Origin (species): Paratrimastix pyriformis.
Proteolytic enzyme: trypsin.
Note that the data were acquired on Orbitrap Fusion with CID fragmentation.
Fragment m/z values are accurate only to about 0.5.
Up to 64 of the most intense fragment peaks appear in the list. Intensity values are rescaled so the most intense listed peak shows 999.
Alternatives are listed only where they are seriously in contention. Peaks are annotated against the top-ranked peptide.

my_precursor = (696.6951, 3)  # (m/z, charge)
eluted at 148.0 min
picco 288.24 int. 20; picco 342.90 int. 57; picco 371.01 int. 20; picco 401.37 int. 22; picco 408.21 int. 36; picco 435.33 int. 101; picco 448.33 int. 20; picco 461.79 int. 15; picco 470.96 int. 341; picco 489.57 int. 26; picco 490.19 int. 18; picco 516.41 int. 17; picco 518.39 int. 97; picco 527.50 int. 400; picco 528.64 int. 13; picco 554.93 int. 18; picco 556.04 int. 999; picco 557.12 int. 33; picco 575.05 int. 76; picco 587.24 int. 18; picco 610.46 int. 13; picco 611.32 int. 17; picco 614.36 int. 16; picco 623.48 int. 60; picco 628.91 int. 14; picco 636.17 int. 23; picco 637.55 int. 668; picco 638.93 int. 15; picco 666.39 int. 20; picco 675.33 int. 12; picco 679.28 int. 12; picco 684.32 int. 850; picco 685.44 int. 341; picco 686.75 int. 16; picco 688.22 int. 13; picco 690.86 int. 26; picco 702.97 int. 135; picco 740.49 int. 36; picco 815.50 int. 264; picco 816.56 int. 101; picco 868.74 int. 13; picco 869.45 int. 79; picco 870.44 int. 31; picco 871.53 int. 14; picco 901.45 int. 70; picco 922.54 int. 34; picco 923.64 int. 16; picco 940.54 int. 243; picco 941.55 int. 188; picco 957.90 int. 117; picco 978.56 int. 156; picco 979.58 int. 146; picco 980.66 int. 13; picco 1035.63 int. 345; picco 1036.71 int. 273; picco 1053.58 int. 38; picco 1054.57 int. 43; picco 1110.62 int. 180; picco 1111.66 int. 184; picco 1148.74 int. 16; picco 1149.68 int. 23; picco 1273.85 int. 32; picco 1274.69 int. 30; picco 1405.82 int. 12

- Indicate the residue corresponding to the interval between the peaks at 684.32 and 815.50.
  Gap of 131.18 observed, consistent with residue mass 131.04 for methionine (M).

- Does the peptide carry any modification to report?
  Yep: a TMT 6/10/11-plex tag on the N-terminus.

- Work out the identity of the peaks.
  y(6)++ = 342.90 | y(3)+ = 401.37 | y(7)++ = 408.21 | b(5)++ = 435.33 | b(2)+ = 448.33 | b(6)++ = 470.96 | y(4)+ = 516.41 | y(9)++ = 518.39 | b(7)++ = 527.50 | b(8)++ = 556.04 | y(10)++ = 575.05 | b(9)++ = 637.55 | y(6)+ = 684.32 | y(6)+ M+1 = 685.44 | parent-H2O+++ = 690.86 | b(10)++ = 702.97 | b(4)+ = 740.49 | y(7)+ = 815.50 | y(7)+ M+1 = 816.56 | b(5)+ = 869.45 | b(5)+ M+1 = 870.44 | b(6)-H2O+ = 922.54 | b(6)-H2O+ M+1 = 923.64 | b(6)+ = 940.54 | b(15)++ = 957.90 | y(8)+ = 978.56 | y(9)+ = 1035.63 | y(9)+ M+1 = 1036.71 | b(7)+ = 1053.58 | b(8)+ = 1110.62 | b(9)+ = 1273.85 | b(9)+ M+1 = 1274.69

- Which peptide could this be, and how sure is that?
  [TMT6plex]-FAYEEAIGYMPADLIR 0.99

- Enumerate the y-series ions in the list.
  y3, y4, y6, y7, y8, y9 and y10.